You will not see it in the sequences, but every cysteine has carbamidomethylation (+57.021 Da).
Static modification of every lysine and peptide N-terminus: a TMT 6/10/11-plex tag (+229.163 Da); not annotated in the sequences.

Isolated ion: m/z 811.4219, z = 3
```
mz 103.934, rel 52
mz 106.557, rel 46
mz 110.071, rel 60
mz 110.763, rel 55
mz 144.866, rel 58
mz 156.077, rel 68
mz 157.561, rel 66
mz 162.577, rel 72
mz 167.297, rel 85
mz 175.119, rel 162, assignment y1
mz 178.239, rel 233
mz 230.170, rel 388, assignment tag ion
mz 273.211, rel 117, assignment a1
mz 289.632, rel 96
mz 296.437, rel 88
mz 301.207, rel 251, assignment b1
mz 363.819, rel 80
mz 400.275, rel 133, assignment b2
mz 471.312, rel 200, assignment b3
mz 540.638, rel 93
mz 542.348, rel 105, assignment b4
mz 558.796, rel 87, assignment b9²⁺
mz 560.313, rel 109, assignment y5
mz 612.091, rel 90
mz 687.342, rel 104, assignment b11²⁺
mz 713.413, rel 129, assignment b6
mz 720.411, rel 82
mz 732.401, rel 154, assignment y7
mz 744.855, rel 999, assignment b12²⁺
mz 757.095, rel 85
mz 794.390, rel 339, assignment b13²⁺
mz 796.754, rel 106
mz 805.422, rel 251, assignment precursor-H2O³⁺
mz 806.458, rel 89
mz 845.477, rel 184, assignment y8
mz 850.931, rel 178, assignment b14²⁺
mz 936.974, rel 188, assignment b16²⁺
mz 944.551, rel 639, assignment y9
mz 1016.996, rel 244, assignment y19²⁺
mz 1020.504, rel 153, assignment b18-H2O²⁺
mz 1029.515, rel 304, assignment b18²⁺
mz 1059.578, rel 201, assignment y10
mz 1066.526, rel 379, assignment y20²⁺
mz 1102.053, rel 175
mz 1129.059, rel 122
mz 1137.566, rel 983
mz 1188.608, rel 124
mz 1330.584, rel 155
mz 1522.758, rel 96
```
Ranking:
1) AVAAGNSCRQEDVIATANLSR (prob. 0.99)
Calculated monoisotopic mass: 2431.2441 Da
Intensity explained: 65%
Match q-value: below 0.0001
Order not shown by the fragments: G5-N6, S7-R9, Q10-E11, A15-T16, A17-N18, L19-S20

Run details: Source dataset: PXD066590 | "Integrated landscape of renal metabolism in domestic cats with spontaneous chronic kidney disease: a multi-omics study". Taxon: Felis catus. Experimental condition: material: kidney medulla. Protein digestion was performed with trypsin. Instrument of acquisition: Orbitrap Fusion Lumos.